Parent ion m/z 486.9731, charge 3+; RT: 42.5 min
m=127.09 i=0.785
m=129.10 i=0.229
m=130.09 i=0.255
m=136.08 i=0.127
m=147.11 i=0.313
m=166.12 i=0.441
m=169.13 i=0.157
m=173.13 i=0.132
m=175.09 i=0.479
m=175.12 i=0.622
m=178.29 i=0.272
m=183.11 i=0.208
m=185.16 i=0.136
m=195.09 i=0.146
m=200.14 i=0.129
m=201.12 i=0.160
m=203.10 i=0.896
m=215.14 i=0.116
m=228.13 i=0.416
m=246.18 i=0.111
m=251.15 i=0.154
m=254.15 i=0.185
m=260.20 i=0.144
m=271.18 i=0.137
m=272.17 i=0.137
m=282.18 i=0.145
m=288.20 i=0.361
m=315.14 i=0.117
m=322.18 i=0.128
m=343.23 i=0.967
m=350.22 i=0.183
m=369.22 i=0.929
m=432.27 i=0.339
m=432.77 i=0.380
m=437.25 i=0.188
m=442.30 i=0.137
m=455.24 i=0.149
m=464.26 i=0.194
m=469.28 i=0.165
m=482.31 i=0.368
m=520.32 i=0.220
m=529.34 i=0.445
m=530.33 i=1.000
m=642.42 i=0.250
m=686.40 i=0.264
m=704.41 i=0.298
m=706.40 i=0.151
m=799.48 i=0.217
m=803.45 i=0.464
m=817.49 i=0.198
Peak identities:
- y1, 147.11
- y2, 246.18
- y3, 343.23
- y4, 442.30
- y5, 529.34
- y6, 642.42
- b3, 350.22
- b5, 520.32
- b7, 704.41
- b8, 817.49
- y1-18, 129.10
- y1-17, 130.09
- b7-18, 686.40
- b8-18, 799.48
- a2, 185.16
Candidates, best first: {"IVHLGPSLLSVPVK": 0.99}
Modified residues: none
Error: +0.3 ppm
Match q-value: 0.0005
Protein match: Ubiquinone biosynthesis accessory factor UbiT (ubiT, P64601)
Protein's organism: Escherichia coli
Precursor neutral mass: 1457.897 Da
Order not fixed by the main ion series: I1-H3, L4-G5, P6-S7

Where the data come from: This one is from Escherichia coli. Sample details: run type: fraction series; strain: K12; material: affinity pull-down eluate from cell lysate; genotype: SPA-tagged nusG; treatment: anti-FLAG pull-down, bait NusG; extract: sulfo-SDA crosslinked tryptic peptides, peptide size exclusion fraction; fraction: SEC fraction 08. Enzyme: trypsin. The measurements were made on Orbitrap Fusion Lumos.